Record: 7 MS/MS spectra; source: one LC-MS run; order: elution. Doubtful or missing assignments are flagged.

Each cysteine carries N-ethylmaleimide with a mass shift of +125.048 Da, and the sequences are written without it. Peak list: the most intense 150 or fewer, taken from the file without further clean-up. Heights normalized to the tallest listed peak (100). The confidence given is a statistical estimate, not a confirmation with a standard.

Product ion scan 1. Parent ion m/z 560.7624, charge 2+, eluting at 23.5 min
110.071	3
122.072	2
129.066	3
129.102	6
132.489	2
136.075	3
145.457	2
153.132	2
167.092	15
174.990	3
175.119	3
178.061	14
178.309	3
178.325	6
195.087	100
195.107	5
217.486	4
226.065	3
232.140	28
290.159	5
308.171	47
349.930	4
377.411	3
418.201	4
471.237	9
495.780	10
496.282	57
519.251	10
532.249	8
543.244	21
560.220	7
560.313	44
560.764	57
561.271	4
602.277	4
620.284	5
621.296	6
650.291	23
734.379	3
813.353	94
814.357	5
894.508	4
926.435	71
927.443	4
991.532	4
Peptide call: GHIYMTAN[Deamidated]GR
P(correct): 95%
Formula: C47H73N15O15S
Mass error: -2.6 ppm
Neutral mass: 1119.510 Da
Order taken from the database: A7-N8
Assignments: b2 at 195.087, y7 at 813.353, y8 at 926.435, p^2+ at 560.764, b3 at 308.171, y2 at 232.140, y6 at 650.291, a2 at 167.092, y5 at 519.251, b4 at 471.237, y9^2+ at 532.249, b3-H2O at 290.159, y7 13C at 814.357, b5 at 602.277, y4 at 418.201, y8 13C at 927.443, y1 at 175.119, Y immonium at 136.075, H immonium at 110.071

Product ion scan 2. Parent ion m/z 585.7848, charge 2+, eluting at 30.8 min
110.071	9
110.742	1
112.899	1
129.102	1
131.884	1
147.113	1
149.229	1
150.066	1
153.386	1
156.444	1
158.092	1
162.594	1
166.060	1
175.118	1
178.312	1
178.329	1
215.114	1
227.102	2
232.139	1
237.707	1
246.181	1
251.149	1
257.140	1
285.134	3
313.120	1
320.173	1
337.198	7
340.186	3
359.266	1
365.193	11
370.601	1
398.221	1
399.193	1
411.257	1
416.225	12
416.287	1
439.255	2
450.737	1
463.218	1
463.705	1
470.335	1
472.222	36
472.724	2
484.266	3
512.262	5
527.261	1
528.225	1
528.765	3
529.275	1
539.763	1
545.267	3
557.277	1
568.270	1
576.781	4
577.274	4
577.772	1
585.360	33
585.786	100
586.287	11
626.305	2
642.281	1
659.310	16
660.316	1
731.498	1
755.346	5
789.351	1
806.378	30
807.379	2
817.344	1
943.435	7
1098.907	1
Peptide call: GGIHFNEPSGR
P(correct): 99%
Formula: C50H75N17O16
Mass error: -2.3 ppm
Neutral mass: 1169.555 Da
Order taken from the database: P8-S9
Assignments: p^2+ at 585.786, y8^2+ at 472.222, y7 at 806.378, y6 at 659.310, y4 at 416.225, b4 at 365.193, p^2+ 13C at 586.287, H immonium at 110.071, y8 at 943.435, a4 at 337.198, b7 at 755.346, b5 at 512.262, p-NH3^2+ at 577.274, p-H2O^2+ at 576.781, a5 at 484.266, y5 at 545.267, internal HF at 285.134, y9^2+ at 528.765, y8^2+ 13C at 472.724, y7 13C at 807.379, internal EP at 227.102, b6 at 626.305, y10^2+ at 557.277, internal HF-CO at 257.140, y1 at 175.118, y8-H2O^2+ at 463.218, y6-NH3 at 642.281, y6 13C at 660.316, y1-NH3 at 158.092, y7-NH3 at 789.351, y2 at 232.139, y8-NH3^2+ at 463.705, internal IH at 251.149, y5-H2O at 527.261, y2-NH3 at 215.114, p-NH3^2+ 13C at 577.772, internal IHF at 398.221

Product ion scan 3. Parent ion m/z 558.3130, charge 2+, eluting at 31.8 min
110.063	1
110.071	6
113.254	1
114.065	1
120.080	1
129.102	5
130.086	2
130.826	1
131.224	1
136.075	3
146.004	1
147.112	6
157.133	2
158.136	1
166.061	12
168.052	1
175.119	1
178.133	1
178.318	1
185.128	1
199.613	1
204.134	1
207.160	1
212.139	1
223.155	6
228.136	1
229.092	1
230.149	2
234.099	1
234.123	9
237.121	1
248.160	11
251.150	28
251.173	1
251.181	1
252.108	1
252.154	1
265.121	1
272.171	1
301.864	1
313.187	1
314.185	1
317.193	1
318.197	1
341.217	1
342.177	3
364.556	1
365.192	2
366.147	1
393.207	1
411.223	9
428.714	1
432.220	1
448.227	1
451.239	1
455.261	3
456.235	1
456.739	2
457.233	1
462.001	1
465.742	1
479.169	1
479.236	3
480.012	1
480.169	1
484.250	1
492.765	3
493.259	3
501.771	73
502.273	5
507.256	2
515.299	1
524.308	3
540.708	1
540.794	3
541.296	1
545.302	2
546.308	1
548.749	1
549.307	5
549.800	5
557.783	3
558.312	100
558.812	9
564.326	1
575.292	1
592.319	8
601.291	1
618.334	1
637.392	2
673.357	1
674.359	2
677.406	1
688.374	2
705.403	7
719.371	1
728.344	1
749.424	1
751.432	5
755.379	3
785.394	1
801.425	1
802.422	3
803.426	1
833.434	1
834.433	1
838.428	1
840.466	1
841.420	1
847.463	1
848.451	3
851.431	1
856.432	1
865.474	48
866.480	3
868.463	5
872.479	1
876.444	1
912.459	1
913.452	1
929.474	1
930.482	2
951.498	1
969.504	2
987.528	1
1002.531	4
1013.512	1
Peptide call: IHNNLLYTK
P(correct): 99%
Formula: C51H82N14O14
Mass error: -1.8 ppm
Neutral mass: 1114.611 Da
Order taken from the database: none
Assignments: p^2+ at 558.312, y8^2+ at 501.771, y7 at 865.474, b2 at 251.150, y2 at 248.160, y3 at 411.223, p^2+ 13C at 558.812, b5 at 592.319, b6 at 705.403, y1 at 147.112, a2 at 223.155, H immonium at 110.071, p-H2O^2+ at 549.307, b7 at 868.463, y6 at 751.432, y8^2+ 13C at 502.273, y1-H2O at 129.102, p-NH3^2+ at 549.800, y8 at 1002.531, Y immonium at 136.075, y4 at 524.308, internal NNL at 342.177, y7 13C at 866.480, y8-H2O^2+ at 492.765, internal NNLL at 455.261, b4 at 479.236, y7-NH3 at 848.451, y8-NH3^2+ at 493.259, y1-NH3 at 130.086, b3 at 365.192, y2-H2O at 230.149, y5 at 637.392, b8 at 969.504, b6-NH3 at 688.374, internal HN at 252.108, internal NN at 229.092, b8-H2O at 951.498, b5-NH3 at 575.292, b7-NH3 at 851.431, a5 at 564.326, a7 at 840.466, y7-H2O at 847.463, a6 at 677.406, internal NLL at 341.217, a4 at 451.239, internal NL at 228.136

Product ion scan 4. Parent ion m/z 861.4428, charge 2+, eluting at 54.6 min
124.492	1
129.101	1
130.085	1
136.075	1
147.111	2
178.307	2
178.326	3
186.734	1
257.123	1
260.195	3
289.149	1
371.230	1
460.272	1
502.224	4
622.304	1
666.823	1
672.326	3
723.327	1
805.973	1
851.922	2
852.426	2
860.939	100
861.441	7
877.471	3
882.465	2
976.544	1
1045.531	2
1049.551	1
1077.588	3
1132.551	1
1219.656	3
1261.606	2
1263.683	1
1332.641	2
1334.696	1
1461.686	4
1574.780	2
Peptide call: RTEDGLPIYSEAELK as its M+1 isotope
P(correct): 99%
Formula: C75H121N19O27
Neutral mass: 1720.871 Da (M+1 peak)
Order taken from the database: R1-E3, G5-L6, P7-I8
Assignments: p^2+ at 860.939, p^2+ 13C at 861.441, b13 at 1461.686, b4 at 502.224, y11 at 1219.656, b6 at 672.326, y2 at 260.195, b8 at 882.465, p-NH3^2+ at 852.426, b11 at 1261.606, b14 at 1574.780, b9 at 1045.531, b12 at 1332.641, y1 at 147.111, p-H2O^2+ at 851.922, y4 at 460.272, b12^2+ at 666.823, y9 at 1049.551, b10 at 1132.551, y12 at 1334.696, b11-H2O^2+ at 622.304, y3-H2O at 371.230, y1-H2O at 129.101, Y immonium at 136.075, y1-NH3 at 130.085

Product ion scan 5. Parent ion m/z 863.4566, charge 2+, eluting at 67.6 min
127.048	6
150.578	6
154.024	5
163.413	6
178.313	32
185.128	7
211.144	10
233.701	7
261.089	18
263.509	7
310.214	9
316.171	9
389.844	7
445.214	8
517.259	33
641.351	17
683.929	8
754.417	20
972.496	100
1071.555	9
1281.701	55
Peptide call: ALMEPIVPGTTVPN[Deamidated]GTK
P(correct): 80%
Neutral mass: 1724.899 Da
Assignments: y10 at 972.496, y13 at 1281.701, y5 at 517.259, b7 at 754.417, internal ME at 261.089, y13^2+ at 641.351, internal PI at 211.144, y11 at 1071.555, b3 at 316.171, internal PIV at 310.214, b4 at 445.214, b2 at 185.128

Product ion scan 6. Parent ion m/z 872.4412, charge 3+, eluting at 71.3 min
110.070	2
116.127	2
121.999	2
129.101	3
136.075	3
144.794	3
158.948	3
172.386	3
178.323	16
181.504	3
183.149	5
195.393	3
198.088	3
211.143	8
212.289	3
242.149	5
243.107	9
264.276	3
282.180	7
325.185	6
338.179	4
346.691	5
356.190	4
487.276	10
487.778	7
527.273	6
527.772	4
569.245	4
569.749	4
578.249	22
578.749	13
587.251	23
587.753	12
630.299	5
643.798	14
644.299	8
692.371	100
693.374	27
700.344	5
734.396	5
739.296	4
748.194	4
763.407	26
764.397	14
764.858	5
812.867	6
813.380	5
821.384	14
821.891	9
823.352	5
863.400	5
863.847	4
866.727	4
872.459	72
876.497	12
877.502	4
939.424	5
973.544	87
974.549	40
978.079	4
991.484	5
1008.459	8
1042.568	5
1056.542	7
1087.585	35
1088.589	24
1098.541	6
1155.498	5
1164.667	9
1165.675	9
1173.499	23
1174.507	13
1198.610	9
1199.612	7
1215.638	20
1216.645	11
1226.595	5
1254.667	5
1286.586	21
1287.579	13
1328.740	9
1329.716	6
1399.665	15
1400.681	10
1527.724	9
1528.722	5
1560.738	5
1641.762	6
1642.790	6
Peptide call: VMLHNQDTSM[Oxidation]ILQNPLAPGSLYR as its M+1 isotope
P(correct): 85%
Formula: C113H184N32O35S2
Neutral mass: 2614.302 Da (M+1 peak)
Order taken from the database: V1-T8, S9-M10, P18-L21, Y22-R23
Assignments: y6 at 692.371, y9 at 973.544, y9 13C at 974.549, y10 at 1087.585, y6 13C at 693.374, y7 at 763.407, y10 13C at 1088.589, b10^2+ at 587.251, b10 at 1173.499, b10-H2O^2+ at 578.249, b11 at 1286.586, y11 at 1215.638, b12 at 1399.665, b14^2+ at 821.384, b11^2+ at 643.798, b11 13C at 1287.579, b10-H2O^2+ 13C at 578.749, b10 13C at 1174.507, y8 at 876.497, b10^2+ 13C at 587.753, y11 13C at 1216.645, y9^2+ at 487.276, b12 13C at 1400.681, b13 at 1527.724, y11-NH3 at 1198.610, b14^2+ 13C at 821.891, internal NQ at 243.107, y12 at 1328.740, b9-H2O at 1008.459, internal PL at 211.143, b11^2+ 13C at 644.299, y9^2+ 13C at 487.778, internal PLA at 282.180, y11-NH3 13C at 1199.612, b14 at 1641.762, internal NPL at 325.185, b14-NH3^2+ at 812.867, internal LQ at 242.149, b8 at 939.424, b10-H2O at 1155.498, b13 13C at 1528.722, b12^2+ at 700.344, internal PL-CO at 183.149, y6^2+ at 346.691, y8 13C at 877.502, internal LQN at 356.190, y2 at 338.179, Y immonium at 136.075, H immonium at 110.070

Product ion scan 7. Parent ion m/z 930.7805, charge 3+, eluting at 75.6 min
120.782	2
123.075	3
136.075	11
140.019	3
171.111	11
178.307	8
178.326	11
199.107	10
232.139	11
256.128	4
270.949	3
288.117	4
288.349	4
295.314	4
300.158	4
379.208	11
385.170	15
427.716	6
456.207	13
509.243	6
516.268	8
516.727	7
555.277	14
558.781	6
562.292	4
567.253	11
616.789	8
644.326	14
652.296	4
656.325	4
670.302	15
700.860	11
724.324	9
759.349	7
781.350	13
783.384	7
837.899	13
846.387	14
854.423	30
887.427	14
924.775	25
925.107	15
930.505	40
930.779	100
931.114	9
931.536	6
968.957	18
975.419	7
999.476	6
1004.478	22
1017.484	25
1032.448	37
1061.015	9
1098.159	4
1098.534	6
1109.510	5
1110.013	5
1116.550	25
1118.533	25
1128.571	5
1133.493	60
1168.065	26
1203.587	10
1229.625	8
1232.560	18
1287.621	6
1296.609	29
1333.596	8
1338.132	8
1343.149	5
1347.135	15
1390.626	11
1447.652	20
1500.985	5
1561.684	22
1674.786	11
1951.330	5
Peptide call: PTGEAVDLAYVLNGGTVTGESDQHFGR
P(correct): 99%
Formula: C120H184N34O43
Mass error: -2.1 ppm
Neutral mass: 2789.320 Da
Order taken from the database: G26-R27
Assignments: p^3+ at 930.779, y10 at 1133.493, y9 at 1032.448, b9 at 854.423, y25^2+ at 1296.609, y22^2+ at 1168.065, b11 at 1116.550, y21^2+ at 1118.533, p-H2O^3+ at 924.775, b10 at 1017.484, y19^2+ at 1004.478, y15 at 1561.684, y14 at 1447.652, y11 at 1232.560, y18^2+ at 968.957, p-H2O^3+ 13C at 925.107, y26^2+ at 1347.135, b7 at 670.302, b4 at 385.170, b6 at 555.277, y17^2+ at 887.427, y7 at 846.387, y5 at 644.326, y15^2+ at 781.350, y16^2+ at 837.899, b5 at 456.207, a2 at 171.111, y3 at 379.208, y16 at 1674.786, y10^2+ at 567.253, Y immonium at 136.075, y2 at 232.139, y13 at 1390.626, y23^2+ at 1203.587, b2 at 199.107, y20^2+ at 1061.015, p^3+ 13C at 931.114, y14^2+ at 724.324, b12 at 1229.625, y12 at 1333.596, y11^2+ at 616.789, y4 at 516.268, y26-H2O^2+ at 1338.132, b8 at 783.384, y6 at 759.349, y8 at 975.419, y9^2+ at 516.727, y25-H2O^2+ at 1287.621, b11-H2O at 1098.534, b10-H2O at 999.476, y21-H2O^2+ at 1109.510, y21-H2O^2+ 13C at 1110.013, b3 at 256.128, b7-H2O at 652.296, internal TGE at 288.117

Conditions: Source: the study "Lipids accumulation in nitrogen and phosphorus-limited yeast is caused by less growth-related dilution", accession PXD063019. Organisms in this study: Yarrowia lipolytica and Rhodotorula toruloides. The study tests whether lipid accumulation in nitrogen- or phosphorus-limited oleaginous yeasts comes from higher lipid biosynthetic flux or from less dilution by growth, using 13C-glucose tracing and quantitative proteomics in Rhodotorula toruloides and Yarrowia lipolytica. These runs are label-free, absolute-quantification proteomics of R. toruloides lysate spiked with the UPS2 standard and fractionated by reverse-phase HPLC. The sample: strain: IFO0880; material: cells; method: label-free data-dependent acquisition, Orbitrap Fusion Lumos. Digestion was done with trypsin. Fragmentation was carried out by HCD.